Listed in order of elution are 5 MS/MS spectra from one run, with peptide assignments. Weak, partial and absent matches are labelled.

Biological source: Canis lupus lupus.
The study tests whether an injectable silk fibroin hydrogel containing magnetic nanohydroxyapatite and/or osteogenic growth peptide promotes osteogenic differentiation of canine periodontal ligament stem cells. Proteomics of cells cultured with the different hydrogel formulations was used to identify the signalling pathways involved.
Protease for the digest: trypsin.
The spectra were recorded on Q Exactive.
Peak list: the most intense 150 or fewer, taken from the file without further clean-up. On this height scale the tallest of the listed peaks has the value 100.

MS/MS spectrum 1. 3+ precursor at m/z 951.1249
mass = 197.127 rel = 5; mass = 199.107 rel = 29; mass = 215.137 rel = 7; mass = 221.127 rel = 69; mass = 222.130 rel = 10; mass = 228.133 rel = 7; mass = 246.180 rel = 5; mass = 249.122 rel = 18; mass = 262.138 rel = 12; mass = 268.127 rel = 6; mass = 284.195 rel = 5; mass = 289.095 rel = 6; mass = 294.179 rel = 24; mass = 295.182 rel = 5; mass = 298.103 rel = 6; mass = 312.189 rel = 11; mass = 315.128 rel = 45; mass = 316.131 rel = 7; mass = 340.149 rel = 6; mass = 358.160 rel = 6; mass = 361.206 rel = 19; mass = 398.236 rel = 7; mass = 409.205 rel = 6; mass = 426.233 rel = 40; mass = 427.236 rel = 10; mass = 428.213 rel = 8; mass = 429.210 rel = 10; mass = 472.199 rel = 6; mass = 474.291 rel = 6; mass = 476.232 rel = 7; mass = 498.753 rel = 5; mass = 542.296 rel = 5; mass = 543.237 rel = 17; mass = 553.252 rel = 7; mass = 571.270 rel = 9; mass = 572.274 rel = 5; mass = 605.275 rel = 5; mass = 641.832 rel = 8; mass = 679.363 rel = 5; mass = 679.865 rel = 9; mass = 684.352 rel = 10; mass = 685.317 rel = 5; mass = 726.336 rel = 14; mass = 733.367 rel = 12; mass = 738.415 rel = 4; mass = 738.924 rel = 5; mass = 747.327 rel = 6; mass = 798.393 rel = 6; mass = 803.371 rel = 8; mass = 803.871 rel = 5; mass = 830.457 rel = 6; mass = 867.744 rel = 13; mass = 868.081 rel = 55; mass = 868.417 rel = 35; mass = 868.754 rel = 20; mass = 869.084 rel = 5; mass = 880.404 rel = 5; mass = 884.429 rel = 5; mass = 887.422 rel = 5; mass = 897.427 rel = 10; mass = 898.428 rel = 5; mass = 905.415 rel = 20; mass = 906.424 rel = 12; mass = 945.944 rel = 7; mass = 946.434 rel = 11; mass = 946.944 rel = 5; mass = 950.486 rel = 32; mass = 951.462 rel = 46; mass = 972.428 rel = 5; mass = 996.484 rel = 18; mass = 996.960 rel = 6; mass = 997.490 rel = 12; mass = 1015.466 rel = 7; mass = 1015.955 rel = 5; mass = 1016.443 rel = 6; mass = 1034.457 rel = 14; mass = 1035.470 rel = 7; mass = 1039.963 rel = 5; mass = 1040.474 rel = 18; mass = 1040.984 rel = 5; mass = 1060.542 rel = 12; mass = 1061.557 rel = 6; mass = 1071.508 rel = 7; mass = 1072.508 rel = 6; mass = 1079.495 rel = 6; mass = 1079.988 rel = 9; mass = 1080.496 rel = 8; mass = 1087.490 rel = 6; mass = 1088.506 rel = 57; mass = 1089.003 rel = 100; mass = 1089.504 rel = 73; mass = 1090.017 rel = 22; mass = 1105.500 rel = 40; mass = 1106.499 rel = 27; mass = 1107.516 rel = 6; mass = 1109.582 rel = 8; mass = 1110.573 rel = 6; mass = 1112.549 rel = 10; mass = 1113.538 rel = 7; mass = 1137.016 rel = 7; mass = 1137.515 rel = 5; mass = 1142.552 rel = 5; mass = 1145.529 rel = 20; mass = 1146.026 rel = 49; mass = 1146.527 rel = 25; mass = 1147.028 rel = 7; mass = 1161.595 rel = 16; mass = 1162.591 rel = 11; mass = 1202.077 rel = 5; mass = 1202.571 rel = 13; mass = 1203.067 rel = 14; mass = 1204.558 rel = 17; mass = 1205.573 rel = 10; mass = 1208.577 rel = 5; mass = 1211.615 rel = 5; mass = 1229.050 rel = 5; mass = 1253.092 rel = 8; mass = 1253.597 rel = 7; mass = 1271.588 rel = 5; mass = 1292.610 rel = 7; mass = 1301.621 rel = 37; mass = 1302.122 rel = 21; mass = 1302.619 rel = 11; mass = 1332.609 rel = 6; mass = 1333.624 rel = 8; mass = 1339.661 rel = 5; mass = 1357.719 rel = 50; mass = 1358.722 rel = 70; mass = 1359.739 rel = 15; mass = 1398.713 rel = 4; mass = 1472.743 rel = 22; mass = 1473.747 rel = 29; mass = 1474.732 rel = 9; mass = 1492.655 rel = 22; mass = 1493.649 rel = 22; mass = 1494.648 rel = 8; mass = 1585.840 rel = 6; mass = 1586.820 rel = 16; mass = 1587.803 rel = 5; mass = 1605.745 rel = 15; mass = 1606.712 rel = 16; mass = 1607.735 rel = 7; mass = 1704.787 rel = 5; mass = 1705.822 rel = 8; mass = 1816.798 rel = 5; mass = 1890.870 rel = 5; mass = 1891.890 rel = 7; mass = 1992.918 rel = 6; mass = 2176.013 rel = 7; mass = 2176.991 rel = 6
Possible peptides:
1. TFPTIN(+0.98)PSTGEVIC(+57.02)QVAEGDKEDVDK as its M+1 isotope, probability 55%
2. TFPTINPSTGEVIC(+57.02)QVAEGDKEDVDK as its M+2 isotope, probability 30%
3. TFPTINPSTGEVIC(+57.02)Q(+0.98)VAEGDKEDVDK as its M+1 isotope, probability 5%
A deamidated peptide is hard to tell from a heavier isotope of the unmodified one.
Fragment assignments (first sequence):
mz,ion
221.127,a2
222.130,a2 M+1
249.122,b2
262.138,y2
294.179,PTI-H2O internal
295.182,PTI-H2O internal M+1
312.189,PTI internal
361.206,y3
428.213,QVAE internal
429.210,b4-H2O
472.199,PSTGE internal
476.232,y4
542.296,b5-H2O
553.252,y10^2
571.270,PSTGEV internal
572.274,PSTGEV internal M+1
605.275,y5
733.367,y6
803.371,y14^2
803.871,y14^2 M+1
887.422,y8-H2O
905.415,y8
906.424,y8 M+1
945.944,y17^2
996.484,y18^2
1016.443,y9-H2O
1034.457,y9
1039.963,y19^2
1040.474,y19^2 M+1
1040.984,y19^2 M+2
1079.495,y20-H2O^2
1079.988,y20-H2O^2 M+1
1080.496,y20-H2O^2 M+2
1087.490,y10-H2O
1088.506,y20^2
1089.003,y20^2 M+1
1089.504,y20^2 M+2
1105.500,y10
1106.499,y10 M+1
1137.016,y21-H2O^2
1137.515,y21-H2O^2 M+1
1146.026,y21^2
1146.527,y21^2 M+1
1147.028,y21^2 M+2
1202.571,y22^2
1203.067,y22^2 M+1
1204.558,y11
1253.092,y23^2
1253.597,y23^2 M+1
1292.610,y24-H2O^2
1301.621,y24^2
1302.122,y24^2 M+1
1302.619,y24^2 M+2
1332.609,y12
1333.624,y12 M+1
1492.655,y13
1493.649,y13 M+1
1494.648,y13 M+2
1605.745,y14
1704.787,y15
1890.870,y17
2176.013,y20

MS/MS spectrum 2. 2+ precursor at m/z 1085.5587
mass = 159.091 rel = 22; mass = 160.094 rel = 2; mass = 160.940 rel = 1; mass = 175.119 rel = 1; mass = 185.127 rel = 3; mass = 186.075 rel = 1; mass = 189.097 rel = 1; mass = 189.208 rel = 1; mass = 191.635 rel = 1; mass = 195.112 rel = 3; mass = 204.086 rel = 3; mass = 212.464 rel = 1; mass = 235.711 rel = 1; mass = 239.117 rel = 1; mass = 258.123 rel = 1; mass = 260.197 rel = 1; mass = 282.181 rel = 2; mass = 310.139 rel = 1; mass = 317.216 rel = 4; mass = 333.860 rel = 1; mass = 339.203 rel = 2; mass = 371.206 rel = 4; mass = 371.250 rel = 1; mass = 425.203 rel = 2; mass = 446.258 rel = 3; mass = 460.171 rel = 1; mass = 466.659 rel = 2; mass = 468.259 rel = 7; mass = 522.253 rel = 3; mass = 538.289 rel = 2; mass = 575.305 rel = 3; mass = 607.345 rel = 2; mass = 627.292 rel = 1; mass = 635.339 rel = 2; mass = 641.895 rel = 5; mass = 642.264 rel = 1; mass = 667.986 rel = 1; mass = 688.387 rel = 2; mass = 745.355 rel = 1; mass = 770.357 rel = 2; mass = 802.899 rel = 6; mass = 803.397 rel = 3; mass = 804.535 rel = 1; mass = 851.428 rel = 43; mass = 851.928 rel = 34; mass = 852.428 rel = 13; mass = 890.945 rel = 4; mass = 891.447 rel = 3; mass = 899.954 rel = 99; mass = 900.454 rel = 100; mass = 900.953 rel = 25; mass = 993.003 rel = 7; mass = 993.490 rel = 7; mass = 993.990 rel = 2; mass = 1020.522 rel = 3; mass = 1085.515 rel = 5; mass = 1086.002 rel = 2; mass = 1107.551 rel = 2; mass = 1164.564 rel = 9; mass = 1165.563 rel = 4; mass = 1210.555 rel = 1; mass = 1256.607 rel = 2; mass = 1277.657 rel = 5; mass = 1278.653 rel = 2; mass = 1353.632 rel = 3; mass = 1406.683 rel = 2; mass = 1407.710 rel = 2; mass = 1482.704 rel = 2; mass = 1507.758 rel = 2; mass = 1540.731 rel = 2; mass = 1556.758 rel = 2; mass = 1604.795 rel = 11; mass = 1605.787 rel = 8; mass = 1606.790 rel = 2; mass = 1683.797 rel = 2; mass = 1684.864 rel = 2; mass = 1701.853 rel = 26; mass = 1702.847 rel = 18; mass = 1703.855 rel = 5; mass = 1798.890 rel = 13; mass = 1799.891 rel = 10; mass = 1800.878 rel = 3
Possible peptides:
1. IAWPPPTELGSSGSTLEEGIK as its M+1 isotope, probability 99%
Monoisotopic mass: 2168.1001 Da
Fragment assignments:
mz,ion
159.091,imm W
160.094,imm W M+1
185.127,b2
195.112,PP internal
258.123,AW internal
260.197,y2
317.216,y3
371.206,b3
425.203,PPTE internal
446.258,y4
468.259,b4
522.253,PPPTE internal
538.289,PPTEL internal
575.305,y5
635.339,PPPTEL internal
688.387,y6
802.899,y16^2
803.397,y16^2 M+1
851.428,y17^2
851.928,y17^2 M+1
852.428,y17^2 M+2
890.945,y18-H2O^2
891.447,y18-H2O^2 M+1
899.954,y18^2
900.454,y18^2 M+1
900.953,y18^2 M+2
993.003,y19^2
1020.522,y10
1107.551,y11
1164.564,y12
1165.563,y12 M+1
1277.657,y13
1278.653,y13 M+1
1406.683,y14
1507.758,y15
1604.795,y16
1605.787,y16 M+1
1606.790,y16 M+2
1701.853,y17
1702.847,y17 M+1
1703.855,y17 M+2
1798.890,y18
1799.891,y18 M+1

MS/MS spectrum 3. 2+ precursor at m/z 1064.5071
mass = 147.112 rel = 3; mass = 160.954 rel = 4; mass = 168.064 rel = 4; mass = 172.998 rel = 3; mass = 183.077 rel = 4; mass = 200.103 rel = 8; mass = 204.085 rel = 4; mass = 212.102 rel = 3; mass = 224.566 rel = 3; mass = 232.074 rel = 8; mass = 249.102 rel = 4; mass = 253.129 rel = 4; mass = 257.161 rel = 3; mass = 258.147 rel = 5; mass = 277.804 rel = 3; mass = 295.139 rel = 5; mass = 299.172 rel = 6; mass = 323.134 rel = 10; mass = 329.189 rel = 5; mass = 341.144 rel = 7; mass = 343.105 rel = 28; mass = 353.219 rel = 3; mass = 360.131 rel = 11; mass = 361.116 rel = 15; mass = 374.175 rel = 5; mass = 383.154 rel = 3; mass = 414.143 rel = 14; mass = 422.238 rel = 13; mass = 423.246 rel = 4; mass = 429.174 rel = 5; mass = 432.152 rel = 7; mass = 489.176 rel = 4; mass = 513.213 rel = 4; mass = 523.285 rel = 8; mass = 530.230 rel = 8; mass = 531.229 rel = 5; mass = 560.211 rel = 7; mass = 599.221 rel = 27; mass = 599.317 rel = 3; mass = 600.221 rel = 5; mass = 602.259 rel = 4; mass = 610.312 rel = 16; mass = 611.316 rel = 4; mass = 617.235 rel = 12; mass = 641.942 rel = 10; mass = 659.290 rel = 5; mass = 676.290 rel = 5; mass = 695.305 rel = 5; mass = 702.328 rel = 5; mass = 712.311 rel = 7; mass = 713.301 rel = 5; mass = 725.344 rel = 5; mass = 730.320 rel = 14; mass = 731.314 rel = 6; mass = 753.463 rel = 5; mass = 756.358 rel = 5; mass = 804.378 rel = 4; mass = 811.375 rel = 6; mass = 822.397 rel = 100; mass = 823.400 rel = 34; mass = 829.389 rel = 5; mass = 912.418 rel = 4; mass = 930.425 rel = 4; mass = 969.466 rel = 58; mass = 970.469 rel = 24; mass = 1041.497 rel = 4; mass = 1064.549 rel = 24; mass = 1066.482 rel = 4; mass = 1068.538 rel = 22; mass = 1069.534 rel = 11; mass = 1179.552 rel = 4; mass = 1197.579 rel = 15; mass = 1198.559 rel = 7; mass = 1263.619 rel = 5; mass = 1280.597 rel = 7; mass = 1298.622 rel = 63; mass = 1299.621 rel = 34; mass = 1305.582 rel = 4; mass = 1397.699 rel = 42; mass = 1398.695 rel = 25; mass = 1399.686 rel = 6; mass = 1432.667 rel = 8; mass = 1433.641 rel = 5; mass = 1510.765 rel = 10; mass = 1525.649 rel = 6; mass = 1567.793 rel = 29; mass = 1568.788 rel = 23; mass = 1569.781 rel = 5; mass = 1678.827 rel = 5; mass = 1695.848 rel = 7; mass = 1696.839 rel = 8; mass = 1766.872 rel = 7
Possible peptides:
1. EAC(+57.02)AQGLVTEVFPDSTFQK as its M+1 isotope, probability 99%
Monoisotopic mass: 2125.9990 Da
Fragment assignments:
mz,ion
147.112,y1
183.077,b2-H2O
200.103,AQ internal
232.074,AC(+57.02) internal
257.161,y2-H2O
258.147,y2-NH3
299.172,QGL internal
343.105,b3-H2O
360.131,C(+57.02)AQ internal
361.116,b3
414.143,b4-H2O
422.238,y3
432.152,b4
523.285,y4
560.211,b5
599.221,b6-H2O
600.221,b6-H2O M+1
610.312,y5
611.316,y5 M+1
617.235,b6
676.290,PDSTFQ internal
712.311,b7-H2O
713.301,b7-NH3
725.344,y6
730.320,b7
804.378,y7-H2O
811.375,b8-H2O
822.397,y7
823.400,y7 M+1
829.389,b8
912.418,b9-H2O
930.425,b9
969.466,y8
970.469,y8 M+1
1068.538,y9
1069.534,y9 M+1
1179.552,y10-H2O
1197.579,y10
1280.597,y11-H2O
1298.622,y11
1299.621,y11 M+1
1397.699,y12
1398.695,y12 M+1
1510.765,y13
1567.793,y14
1568.788,y14 M+1
1569.781,y14 M+2
1678.827,y15-NH3
1695.848,y15
1696.839,y15 M+1
1766.872,y16

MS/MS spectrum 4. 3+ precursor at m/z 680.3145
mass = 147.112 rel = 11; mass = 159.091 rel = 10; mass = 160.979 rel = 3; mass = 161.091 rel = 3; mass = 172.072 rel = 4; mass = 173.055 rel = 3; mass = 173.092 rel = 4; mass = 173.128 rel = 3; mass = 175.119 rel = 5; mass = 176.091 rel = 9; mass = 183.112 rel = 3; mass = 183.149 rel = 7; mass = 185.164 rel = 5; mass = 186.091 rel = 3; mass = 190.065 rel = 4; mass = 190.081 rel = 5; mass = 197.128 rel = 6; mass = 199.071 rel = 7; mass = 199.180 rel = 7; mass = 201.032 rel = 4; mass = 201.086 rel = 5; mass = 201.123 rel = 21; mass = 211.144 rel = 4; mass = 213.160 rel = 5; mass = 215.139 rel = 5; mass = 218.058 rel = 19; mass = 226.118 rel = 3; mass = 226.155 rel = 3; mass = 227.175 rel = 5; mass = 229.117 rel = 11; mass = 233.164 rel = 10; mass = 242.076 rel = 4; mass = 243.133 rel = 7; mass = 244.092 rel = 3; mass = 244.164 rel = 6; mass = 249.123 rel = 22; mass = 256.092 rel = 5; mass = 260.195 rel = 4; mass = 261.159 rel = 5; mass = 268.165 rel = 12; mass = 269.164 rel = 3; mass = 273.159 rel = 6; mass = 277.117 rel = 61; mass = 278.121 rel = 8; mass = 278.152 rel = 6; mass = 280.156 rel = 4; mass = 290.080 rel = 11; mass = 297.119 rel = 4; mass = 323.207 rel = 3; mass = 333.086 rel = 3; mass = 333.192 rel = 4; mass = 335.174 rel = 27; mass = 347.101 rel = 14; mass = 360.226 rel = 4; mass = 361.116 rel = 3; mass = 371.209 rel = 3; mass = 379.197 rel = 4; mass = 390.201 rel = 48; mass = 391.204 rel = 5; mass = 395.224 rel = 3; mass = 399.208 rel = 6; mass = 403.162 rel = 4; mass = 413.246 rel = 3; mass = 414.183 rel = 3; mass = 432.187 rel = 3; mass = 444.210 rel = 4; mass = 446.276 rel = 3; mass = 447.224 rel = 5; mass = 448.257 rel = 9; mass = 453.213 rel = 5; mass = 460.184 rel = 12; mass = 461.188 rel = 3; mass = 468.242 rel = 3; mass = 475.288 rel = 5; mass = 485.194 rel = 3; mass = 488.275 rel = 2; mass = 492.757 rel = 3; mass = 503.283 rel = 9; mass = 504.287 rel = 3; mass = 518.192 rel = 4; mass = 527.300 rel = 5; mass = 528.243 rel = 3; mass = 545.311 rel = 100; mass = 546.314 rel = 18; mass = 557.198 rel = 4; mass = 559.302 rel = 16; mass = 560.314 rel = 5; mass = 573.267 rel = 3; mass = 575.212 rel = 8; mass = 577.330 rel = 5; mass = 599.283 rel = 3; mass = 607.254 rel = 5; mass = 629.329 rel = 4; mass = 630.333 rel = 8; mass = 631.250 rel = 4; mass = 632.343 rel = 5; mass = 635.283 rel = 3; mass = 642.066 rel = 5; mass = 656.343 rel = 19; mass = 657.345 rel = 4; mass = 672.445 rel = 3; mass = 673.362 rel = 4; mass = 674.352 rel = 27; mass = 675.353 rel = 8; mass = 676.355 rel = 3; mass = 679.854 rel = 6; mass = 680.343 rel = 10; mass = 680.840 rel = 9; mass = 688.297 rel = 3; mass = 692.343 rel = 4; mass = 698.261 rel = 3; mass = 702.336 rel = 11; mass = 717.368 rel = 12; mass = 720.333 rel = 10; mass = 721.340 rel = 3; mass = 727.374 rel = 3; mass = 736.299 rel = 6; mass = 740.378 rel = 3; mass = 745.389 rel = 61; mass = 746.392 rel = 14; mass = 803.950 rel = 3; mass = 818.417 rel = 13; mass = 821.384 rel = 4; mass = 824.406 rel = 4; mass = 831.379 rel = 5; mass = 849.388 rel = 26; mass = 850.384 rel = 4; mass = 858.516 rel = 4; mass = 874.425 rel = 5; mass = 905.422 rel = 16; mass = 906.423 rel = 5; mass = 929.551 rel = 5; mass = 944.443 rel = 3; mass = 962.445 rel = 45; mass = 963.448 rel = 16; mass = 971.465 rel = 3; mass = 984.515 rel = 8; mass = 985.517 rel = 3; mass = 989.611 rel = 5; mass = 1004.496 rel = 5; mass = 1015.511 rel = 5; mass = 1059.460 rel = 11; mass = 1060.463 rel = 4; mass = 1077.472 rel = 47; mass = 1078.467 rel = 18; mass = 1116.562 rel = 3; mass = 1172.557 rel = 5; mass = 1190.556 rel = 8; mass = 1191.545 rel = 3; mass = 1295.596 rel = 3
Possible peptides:
1. FELLGC(+57.02)ELN(+0.98)GC(+57.02)AEPLGMK, probability 90%
Monoisotopic mass: 2037.9210 Da
Fragment assignments:
mz,ion
147.112,y1
173.055,N(+0.98)G internal
173.092,AE-CO internal
183.149,PL-CO internal
190.065,GC(+57.02)-CO internal
199.180,LL-CO internal
201.086,AE internal
201.123,LN(+0.98)-CO internal
211.144,PL internal
215.139,EL-CO internal
218.058,GC(+57.02) internal
227.175,LL internal
229.117,LN(+0.98) internal
243.133,EL internal
249.123,a2
268.165,PLG internal
273.159,y5^2
277.117,b2
278.121,b2 M+1
278.152,y2
290.080,C(+57.02)E internal
333.086,N(+0.98)GC(+57.02) internal
335.174,y3
347.101,GC(+57.02)E internal
361.116,C(+57.02)AE internal
390.201,b3
391.204,b3 M+1
399.208,PLGM internal
403.162,C(+57.02)EL internal
444.210,y8-H2O^2
448.257,y4
453.213,y8^2
460.184,LGC(+57.02)E internal
461.188,LGC(+57.02)E internal M+1
475.288,a4
503.283,b4
504.287,b4 M+1
518.192,C(+57.02)ELN(+0.98) internal
545.311,y5
546.314,y5 M+1
560.314,b5
656.343,y6-H2O
657.345,y6-H2O M+1
674.352,y6
675.353,y6 M+1
676.355,y6 M+2
692.343,a6
702.336,b6-H2O
720.333,b6
721.340,b6 M+1
727.374,y7-H2O
745.389,y7
746.392,y7 M+1
821.384,a7
831.379,b7-H2O
849.388,b7
850.384,b7 M+1
905.422,y8
906.423,y8 M+1
944.443,b8-H2O
962.445,y9
963.448,y9 M+1
1059.460,y10-H2O
1060.463,y10-H2O M+1
1172.557,y11-H2O
1190.556,y11

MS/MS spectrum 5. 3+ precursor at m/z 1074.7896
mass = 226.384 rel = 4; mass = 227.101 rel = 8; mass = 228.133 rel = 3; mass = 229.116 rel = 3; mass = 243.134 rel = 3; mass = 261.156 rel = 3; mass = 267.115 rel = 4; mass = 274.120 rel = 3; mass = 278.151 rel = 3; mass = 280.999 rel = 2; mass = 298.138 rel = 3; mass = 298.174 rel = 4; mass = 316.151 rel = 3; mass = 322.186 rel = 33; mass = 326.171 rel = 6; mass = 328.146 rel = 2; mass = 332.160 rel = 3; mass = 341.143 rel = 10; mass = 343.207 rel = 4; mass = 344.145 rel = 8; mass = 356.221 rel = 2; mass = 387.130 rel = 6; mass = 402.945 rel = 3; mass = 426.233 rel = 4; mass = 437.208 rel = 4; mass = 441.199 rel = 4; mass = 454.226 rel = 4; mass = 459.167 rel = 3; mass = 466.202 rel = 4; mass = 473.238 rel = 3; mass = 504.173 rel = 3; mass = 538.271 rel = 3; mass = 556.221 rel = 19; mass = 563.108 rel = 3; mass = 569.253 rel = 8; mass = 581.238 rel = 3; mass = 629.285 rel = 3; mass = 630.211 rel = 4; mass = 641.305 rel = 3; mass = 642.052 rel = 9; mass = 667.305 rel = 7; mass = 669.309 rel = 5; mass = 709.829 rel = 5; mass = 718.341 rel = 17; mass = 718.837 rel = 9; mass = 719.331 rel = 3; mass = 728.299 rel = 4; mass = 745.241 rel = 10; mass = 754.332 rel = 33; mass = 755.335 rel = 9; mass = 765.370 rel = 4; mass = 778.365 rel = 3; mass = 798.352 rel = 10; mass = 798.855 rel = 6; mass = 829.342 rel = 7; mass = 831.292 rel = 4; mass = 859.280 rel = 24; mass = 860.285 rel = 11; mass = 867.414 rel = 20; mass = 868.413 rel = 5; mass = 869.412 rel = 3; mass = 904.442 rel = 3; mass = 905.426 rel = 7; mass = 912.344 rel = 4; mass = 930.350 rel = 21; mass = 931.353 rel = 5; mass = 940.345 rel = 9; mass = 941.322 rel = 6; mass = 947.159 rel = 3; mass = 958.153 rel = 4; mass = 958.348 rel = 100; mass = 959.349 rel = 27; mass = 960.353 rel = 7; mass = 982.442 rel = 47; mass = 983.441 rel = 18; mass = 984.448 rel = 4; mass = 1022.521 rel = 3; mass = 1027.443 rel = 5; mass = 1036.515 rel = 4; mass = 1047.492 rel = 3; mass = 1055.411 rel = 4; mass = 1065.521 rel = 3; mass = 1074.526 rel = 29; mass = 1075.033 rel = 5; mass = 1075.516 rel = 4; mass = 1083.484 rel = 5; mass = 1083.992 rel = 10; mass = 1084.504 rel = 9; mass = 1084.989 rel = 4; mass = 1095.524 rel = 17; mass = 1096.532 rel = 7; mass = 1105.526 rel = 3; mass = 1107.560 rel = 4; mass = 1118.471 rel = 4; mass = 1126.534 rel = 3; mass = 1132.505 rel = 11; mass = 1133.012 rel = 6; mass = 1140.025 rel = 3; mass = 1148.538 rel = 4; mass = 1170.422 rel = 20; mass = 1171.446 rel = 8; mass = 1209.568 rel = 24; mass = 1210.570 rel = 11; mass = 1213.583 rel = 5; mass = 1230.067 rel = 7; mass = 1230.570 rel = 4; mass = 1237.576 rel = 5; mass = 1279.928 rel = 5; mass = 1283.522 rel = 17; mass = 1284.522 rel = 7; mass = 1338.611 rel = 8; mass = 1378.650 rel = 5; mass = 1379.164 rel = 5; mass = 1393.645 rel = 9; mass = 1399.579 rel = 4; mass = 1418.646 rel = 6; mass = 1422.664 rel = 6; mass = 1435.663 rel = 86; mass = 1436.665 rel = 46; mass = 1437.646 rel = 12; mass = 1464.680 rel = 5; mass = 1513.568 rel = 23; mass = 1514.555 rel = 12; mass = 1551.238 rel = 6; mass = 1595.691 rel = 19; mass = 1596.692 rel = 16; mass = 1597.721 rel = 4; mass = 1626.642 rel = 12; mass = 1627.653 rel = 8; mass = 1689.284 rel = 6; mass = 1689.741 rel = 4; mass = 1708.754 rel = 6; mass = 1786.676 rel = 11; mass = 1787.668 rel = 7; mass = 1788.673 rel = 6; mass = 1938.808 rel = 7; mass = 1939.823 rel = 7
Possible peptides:
1. DDFDHDNVPDIDDIC(+57.02)PENIDISETDFR as its M+1 isotope, probability 99%
Monoisotopic mass: 3220.3415 Da
Fragment assignments:
mz,ion
227.101,PE internal
228.133,NI internal
229.116,DI internal
274.120,IC(+57.02) internal
298.138,DIS-H2O internal
316.151,DIS internal
322.186,y2
326.171,PDI internal
341.143,PEN internal
344.145,DID internal
387.130,C(+57.02)PE internal
437.208,y3
441.199,PDID internal
454.226,PENI internal
459.167,DIDD internal
466.202,HDNV internal
504.173,DDIC(+57.02) internal
556.221,PDIDD internal
569.253,PENID internal
630.211,b5
667.305,y5
669.309,PDIDDI internal
709.829,y12-NH3^2
718.341,y12^2
718.837,y12^2 M+1
745.241,b6
754.332,y6
755.335,y6 M+1
798.352,y13^2
798.855,y13^2 M+1
831.292,a7
859.280,b7
860.285,b7 M+1
867.414,y7
868.413,y7 M+1
869.412,y7 M+2
930.350,a8
931.353,a8 M+1
940.345,b8-H2O
941.322,b8-NH3
958.348,b8
959.349,b8 M+1
960.353,b8 M+2
982.442,y8
983.441,y8 M+1
984.448,y8 M+2
1055.411,b9
1095.524,y9
1096.532,y9 M+1
1132.505,y19^2
1133.012,y19^2 M+1
1170.422,b10
1209.568,y10
1210.570,y10 M+1
1230.067,y21-H2O^2
1230.570,y21-H2O^2 M+1
1283.522,b11
1284.522,b11 M+1
1338.611,y11
1418.646,y12-NH3
1435.663,y12
1436.665,y12 M+1
1513.568,b13
1595.691,y13
1596.692,y13 M+1
1626.642,b14
1627.653,b14 M+1
1708.754,y14
1786.676,b15
1787.668,b15 M+1
1788.673,b15 M+2
1938.808,y16
1939.823,y16 M+1